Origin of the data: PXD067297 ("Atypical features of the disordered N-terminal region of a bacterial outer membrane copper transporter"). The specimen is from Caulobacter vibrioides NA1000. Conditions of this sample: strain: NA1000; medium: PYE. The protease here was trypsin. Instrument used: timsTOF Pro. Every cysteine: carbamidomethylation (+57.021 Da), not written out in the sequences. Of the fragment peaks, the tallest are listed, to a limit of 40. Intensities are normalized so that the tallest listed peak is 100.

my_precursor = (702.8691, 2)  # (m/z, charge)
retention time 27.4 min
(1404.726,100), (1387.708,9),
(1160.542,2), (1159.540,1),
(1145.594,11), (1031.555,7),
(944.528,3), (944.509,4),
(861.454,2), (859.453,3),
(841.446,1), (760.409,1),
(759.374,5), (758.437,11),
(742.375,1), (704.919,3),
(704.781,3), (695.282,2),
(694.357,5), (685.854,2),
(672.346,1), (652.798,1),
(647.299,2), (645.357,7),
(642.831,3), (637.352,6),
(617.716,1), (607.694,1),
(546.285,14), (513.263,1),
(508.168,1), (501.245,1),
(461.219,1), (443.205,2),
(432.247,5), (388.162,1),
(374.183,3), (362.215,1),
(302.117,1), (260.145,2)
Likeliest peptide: MKNSWLVNADVK (confident)
Modified residues: none; Calculated monoisotopic mass: 1403.7231 Da; Precursor error: +0.4 ppm; Share of listed intensity explained: 81%; Bond coverage: 9 of 11; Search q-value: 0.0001; Protein match: OmpW family outer membrane cation channel (ompW, A0A0H3C811); Location: 169-180; Residues the ladder does not order: A9-D10, V11-K12
Assigned peaks:
1404.726 → p
546.285 → y5
758.437 → y7
1145.594 → y10
645.357 → y6
1031.555 → y9
637.352 → y11^2
694.357 → p-NH3^2
432.247 → y4
944.528 → y8
859.453 → b7
374.183 → b3
443.205 → b4-H2O
260.145 → b2
647.299 → b5
1160.542 → b10 13C
1159.540 → b10
461.219 → b4
388.162 → NSW internal
742.375 → b6-H2O
501.245 → NSWL internal
841.446 → b7-H2O